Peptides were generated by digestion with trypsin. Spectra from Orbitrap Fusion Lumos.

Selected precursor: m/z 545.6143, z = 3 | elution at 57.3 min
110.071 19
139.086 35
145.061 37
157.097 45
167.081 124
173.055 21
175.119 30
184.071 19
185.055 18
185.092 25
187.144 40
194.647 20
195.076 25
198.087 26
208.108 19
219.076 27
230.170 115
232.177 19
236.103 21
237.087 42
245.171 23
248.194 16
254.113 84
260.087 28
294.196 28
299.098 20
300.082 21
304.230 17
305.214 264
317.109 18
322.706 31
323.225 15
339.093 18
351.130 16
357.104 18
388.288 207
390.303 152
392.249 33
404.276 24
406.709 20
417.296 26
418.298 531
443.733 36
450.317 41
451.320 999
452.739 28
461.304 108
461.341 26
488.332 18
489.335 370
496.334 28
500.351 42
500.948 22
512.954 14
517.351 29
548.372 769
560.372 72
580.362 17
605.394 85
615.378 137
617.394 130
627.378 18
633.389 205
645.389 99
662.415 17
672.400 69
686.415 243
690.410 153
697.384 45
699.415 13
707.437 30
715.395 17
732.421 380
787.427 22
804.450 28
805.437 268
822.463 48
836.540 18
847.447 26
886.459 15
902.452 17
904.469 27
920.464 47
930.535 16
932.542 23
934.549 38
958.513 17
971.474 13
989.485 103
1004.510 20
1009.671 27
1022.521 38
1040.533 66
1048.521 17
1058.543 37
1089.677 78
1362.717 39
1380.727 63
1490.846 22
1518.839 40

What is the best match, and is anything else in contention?
[TMTpro]-LAGSGDDS[Phospho]PK[TMTpro], 0.99

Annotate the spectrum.
GS internal: 145.061
GD internal: 173.055
SGD internal: 260.087
tag ion: 305.214
GSGD internal: 317.109
a1: 390.303
b1: 418.298
y1: 451.320
y6-98^2+: 452.739
a2: 461.341
b2: 489.335
precursor-98^3+: 512.954
y2: 548.372
a4: 605.394
b4-18: 615.378
y3-98: 617.394
b4: 633.389
a5: 662.415
b5-18: 672.400
b5: 690.410
y4-98: 732.421
b6-18: 787.427
b6: 805.437
y5-98: 847.447
b7-18: 902.452
y6-98: 904.469
b7: 920.464
b8-98: 989.485
y8-98: 1048.521